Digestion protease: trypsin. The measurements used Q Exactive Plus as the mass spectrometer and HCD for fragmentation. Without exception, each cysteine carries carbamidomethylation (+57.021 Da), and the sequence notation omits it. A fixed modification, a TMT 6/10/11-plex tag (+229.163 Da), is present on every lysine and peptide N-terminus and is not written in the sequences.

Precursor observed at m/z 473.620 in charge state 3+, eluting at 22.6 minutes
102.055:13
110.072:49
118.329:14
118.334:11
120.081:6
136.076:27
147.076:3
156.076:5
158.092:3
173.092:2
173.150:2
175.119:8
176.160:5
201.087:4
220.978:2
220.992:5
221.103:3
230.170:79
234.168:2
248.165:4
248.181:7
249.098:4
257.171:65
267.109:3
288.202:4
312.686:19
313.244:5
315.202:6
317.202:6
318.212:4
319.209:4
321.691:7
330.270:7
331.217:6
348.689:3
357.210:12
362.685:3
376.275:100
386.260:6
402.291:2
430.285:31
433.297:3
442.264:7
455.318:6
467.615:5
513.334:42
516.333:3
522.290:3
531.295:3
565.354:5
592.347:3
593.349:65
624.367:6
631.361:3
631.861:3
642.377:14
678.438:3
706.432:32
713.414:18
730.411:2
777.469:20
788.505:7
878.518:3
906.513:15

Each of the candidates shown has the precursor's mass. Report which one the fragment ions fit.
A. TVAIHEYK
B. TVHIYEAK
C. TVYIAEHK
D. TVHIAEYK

The answer is C. Match counts for b and y ions: 4 for A, 4 for B, 14 for C and 4 for D.

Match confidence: 99%
Interpreted peaks:
mz,ion
376.275,y1+ +K
513.334,y2+ +H
257.171,y2++
642.377,y3+ +E
321.691,y3++
713.414,y4+ +A
357.210,y4++
331.217,b1+ +T
430.285,b2+ +V
593.349,b3+ +Y
706.432,b4+ +I
777.469,b5+ +A
906.513,b6+ +E
522.290,b7++ +H
624.367,y3-H2O+
312.686,y3-H2O++
402.291,a2+
565.354,a3+
678.438,a4+
878.518,a6+
467.615,precursor-H2O+++
173.092,internal AE-CO
201.087,internal AE
249.098,internal EH-H2O
267.109,internal EH
102.055,Imm-E
110.072,Imm-H
136.076,Imm-Y
230.170,tag ion